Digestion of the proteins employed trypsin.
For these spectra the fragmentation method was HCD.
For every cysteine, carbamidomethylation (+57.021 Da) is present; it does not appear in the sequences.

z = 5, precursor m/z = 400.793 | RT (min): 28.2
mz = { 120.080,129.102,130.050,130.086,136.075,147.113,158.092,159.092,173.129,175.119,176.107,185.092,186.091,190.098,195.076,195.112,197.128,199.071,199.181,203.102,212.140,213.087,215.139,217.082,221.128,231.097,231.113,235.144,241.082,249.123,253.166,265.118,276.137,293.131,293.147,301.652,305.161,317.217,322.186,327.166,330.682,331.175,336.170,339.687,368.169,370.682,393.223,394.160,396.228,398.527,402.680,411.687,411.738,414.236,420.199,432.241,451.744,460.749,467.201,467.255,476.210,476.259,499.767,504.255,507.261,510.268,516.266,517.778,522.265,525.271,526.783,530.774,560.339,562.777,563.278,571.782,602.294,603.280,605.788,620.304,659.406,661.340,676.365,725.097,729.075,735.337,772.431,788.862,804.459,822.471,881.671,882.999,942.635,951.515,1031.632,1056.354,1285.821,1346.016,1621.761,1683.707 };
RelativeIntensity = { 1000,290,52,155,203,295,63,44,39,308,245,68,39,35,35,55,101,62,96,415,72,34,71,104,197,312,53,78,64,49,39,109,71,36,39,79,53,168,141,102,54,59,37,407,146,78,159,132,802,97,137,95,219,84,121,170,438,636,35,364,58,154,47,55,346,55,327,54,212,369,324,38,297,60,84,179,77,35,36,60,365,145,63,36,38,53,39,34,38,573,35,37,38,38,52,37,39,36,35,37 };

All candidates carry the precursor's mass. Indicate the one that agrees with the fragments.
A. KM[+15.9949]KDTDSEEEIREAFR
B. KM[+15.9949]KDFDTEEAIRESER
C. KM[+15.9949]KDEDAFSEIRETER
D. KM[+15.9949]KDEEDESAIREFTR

Selected: A, KM[+15.9949]KDTDSEEEIREAFR. Count the b and y ions that match: 14 for A, 2 for B, 3 for C and 2 for D.

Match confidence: 99%
Annotation:
m/z 120.080: imm. F
m/z 158.092: y1-NH3
m/z 175.119: y1
m/z 199.071: internal DT-H2O
m/z 212.140: b2-CH4SO
m/z 217.082: internal DT
m/z 276.137: b2
m/z 301.652: b5-H2O^2
m/z 305.161: y2-NH3
m/z 322.186: y2
m/z 330.682: y5-H2O^2
m/z 331.175: y5-NH3^2
m/z 339.687: y5^2
m/z 368.169: b6^2
m/z 393.223: y3
m/z 396.228: y6^2
m/z 402.680: b7-H2O^2
m/z 411.687: b7^2
m/z 451.744: y7-H2O^2
m/z 460.749: y7^2
m/z 467.201: b8-H2O^2
m/z 476.210: b8^2
m/z 504.255: y4-H2O
m/z 516.266: y8-H2O^2
m/z 522.265: y4
m/z 525.271: y8^2
m/z 602.294: b5-H2O
m/z 603.280: b5-NH3
m/z 620.304: b5
m/z 661.340: y5-NH3
m/z 735.337: b6